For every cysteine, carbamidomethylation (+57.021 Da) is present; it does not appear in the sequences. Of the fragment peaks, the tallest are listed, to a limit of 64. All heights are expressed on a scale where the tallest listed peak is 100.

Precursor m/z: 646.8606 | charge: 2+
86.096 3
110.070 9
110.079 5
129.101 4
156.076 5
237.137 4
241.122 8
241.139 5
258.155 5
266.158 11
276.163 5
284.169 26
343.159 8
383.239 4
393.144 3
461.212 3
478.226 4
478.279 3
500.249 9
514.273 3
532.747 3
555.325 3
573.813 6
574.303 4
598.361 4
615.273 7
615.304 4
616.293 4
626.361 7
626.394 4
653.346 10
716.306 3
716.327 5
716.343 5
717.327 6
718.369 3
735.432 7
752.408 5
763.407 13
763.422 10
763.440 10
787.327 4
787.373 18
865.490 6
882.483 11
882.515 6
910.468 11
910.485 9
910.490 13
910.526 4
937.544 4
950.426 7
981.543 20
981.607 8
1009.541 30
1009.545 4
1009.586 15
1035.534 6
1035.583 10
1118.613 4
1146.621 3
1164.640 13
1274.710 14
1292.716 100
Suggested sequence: TRPLSAHFVHK (0.99)
Modifications: none | Molecular formula: C59H93N19O14 | Precursor mass error: -6.4 ppm | Cleavages seen: 7 of 10 | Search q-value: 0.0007
Identified fragments:
- 284.169: y_2
- 383.239: y_3
- 1035.583: y_9
- 258.155: b_2
- 555.325: b_5
- 626.361: b_6
- 763.422: b_7
- 910.490: b_8
- 1009.545: b_9
- 1146.621: b_10
- 573.813: b_10²⁺
- 129.101: y_1-H2O
- 735.432: a_7
- 1292.716: precursor
- 86.096: Imm-L/I
- 110.070: Imm-H

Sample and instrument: The sample: organism: Helicobacter pylori. Peptides were produced with trypsin as the protease.